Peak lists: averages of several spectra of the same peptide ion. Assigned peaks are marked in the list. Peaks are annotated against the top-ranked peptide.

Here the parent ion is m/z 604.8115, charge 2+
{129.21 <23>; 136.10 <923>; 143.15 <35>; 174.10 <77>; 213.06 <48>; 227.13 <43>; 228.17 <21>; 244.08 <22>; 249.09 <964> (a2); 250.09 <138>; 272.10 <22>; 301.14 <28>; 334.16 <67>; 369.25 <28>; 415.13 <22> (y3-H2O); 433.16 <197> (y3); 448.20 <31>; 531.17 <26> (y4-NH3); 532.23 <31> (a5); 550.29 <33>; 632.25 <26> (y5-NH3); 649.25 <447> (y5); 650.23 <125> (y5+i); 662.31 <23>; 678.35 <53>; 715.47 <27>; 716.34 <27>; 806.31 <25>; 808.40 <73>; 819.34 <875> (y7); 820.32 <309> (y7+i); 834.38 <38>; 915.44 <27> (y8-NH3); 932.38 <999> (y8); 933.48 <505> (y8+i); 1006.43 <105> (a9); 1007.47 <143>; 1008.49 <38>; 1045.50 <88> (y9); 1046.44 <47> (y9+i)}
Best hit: YLLGITDEER
Assignment confidence: 0.99

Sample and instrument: The material is from Zea mays. Peptides were fragmented with HCD. Fragment masses are of low resolution, good to about 0.5 m/z.